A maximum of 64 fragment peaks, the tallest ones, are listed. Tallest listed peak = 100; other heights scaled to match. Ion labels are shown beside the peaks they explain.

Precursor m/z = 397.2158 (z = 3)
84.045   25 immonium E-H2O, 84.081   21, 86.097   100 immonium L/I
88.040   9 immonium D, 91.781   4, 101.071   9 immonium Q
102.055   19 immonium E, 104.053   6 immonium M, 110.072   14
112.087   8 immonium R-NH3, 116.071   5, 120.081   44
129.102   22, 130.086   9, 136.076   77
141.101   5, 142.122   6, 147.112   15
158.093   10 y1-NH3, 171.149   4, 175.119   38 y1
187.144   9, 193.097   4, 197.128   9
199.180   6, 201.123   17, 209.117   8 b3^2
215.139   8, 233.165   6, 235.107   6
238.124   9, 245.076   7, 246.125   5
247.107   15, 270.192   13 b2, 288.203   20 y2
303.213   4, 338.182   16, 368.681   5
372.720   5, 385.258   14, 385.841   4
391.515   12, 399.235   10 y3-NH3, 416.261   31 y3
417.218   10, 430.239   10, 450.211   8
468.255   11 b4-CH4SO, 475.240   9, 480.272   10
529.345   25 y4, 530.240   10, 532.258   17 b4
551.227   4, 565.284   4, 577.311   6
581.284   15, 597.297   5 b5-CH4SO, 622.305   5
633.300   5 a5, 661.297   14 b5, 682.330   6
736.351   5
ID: RLM(+15.99)DELQLR [99%]
Mods: oxidation on M3; Elemental formula: C49H88N16O16S; Monoisotopic mass: 1188.6285 Da; Intensity explained: 44%; Cleavages seen: 7 of 8; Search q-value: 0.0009; From protein: Rod outer segment membrane protein 1 (Rom1, P32958); Location: 157-165

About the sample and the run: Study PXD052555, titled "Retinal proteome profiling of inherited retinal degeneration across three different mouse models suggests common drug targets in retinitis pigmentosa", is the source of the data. Species sampled: Mus musculus. Retinal proteomes of inherited retinal degeneration mouse models were compared with age- and sex-matched wild-type mice to find shared disease pathways and possible drug targets in retinitis pigmentosa. This set holds the rd10 cohort reared in darkness to postnatal day 28, then moved to cyclic light and sampled at postnatal day 38, with 6 rd10 and 6 wild-type retinas analysed by data-dependent acquisition. Recorded for this sample: material: retina; genotype: wild type; health: healthy; time: postnatal day 38; setting: dark rearing to postnatal day 28, then cyclic light rearing for 9 days; sex: female. Protease used: trypsin. Mass spectrometer: Q Exactive. Fragmentation method: HCD.